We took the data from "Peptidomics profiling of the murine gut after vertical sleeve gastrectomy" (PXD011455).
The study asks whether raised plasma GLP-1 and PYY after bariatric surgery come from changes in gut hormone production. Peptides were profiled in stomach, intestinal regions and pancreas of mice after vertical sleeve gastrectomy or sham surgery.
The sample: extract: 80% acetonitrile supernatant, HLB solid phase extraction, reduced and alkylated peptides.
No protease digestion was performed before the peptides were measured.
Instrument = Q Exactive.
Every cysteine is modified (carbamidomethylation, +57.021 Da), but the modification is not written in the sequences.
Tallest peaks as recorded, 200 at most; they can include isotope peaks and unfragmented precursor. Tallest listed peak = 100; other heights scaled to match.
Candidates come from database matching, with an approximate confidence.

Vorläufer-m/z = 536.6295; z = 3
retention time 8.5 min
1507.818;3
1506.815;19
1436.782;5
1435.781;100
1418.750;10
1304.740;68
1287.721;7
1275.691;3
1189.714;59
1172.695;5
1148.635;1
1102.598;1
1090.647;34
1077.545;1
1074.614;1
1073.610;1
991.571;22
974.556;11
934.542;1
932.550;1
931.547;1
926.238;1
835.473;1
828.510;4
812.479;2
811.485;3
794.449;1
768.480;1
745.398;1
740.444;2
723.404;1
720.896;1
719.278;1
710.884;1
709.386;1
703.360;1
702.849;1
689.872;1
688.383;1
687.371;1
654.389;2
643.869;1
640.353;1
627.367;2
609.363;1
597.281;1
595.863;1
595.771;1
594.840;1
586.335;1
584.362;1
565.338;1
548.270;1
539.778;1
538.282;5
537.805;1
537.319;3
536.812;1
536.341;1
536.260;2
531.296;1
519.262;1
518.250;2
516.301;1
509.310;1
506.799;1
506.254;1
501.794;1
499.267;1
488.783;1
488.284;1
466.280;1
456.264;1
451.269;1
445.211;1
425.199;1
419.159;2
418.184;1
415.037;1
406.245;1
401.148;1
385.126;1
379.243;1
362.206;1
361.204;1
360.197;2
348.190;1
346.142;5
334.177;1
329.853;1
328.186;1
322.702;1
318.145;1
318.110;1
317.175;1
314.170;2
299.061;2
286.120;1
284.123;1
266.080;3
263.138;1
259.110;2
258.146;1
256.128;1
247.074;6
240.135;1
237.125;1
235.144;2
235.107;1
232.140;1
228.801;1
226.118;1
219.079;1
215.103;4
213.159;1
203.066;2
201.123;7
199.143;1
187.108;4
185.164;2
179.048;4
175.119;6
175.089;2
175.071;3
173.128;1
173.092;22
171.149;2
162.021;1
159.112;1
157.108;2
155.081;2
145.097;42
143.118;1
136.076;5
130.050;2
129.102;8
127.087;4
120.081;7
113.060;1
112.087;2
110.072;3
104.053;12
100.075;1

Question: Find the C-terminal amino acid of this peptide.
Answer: R, arginine.

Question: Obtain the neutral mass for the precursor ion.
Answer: 1606.867 Da, i.e. (m/z − 1.00728) × 3.

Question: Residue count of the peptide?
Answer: The peptide is 14 residues long.

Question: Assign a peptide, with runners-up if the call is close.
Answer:
- TAMDVVYALKRQGR [0.99]

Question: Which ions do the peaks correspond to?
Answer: 1435.781 -> y12, 1304.740 -> y11, 1189.714 -> y10, 145.097 -> a2, 1090.647 -> y9, 991.571 -> y8, 173.092 -> b2, 1506.815 -> y13, 104.053 -> Imm-M, 974.556 -> y8-NH3, 1418.750 -> y12-NH3, 1287.721 -> y11-NH3, 247.074 -> internal MD, 175.119 -> y1, 1172.695 -> y10-NH3, 136.076 -> Imm-Y, 538.282 -> b10-NH3 2+, 1436.782 -> y12 iso1, 346.142 -> internal MDV, 828.510 -> y7, 187.108 -> internal DV-CO, 215.103 -> internal DV, 811.485 -> y7-NH3, 1507.818 -> y13 iso1, 740.444 -> y6-NH3, 627.367 -> y5-NH3, 360.197 -> y3, 314.170 -> internal DVV, 155.081 -> b2-H2O, 419.159 -> b4, 171.149 -> internal VV-CO, 235.144 -> internal VY-CO, 157.108 -> y1-H2O, 112.087 -> Imm-R-NH3, 318.110 -> internal AMD, 263.138 -> internal VY, 499.267 -> y4-NH3, 745.398 -> y13-NH3 2+, 232.140 -> y2, 1073.610 -> y9-NH3, 334.177 -> internal VYA, 516.301 -> y4, 219.079 -> internal MD-CO, 362.206 -> internal VVY, 709.386 -> y12-H2O 2+, 379.243 -> y6 2+, 445.211 -> internal MDVV, 199.143 -> internal VV, 286.120 -> b3-H2O, 235.107 -> internal YA, 643.869 -> y11-H2O 2+, 322.702 -> y5 2+, 1074.614 -> y9-NH3 iso1, 406.245 -> y7-NH3 2+, 401.148 -> b4-H2O, 348.190 -> internal YAL, 361.204 -> y3 iso1

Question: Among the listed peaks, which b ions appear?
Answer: b2 and b4.

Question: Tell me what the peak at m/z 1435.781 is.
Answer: At m/z 1435.781: y12, corresponding to the last 12 residues (MDVVYALKRQGR), charge 1+.

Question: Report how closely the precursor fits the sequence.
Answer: Theoretical m/z 536.6277; mass error +3.3 ppm.

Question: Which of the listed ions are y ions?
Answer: y1, y2, y3, y4, y5, y6, y7, y8, y9, y10, y11, y12 and y13.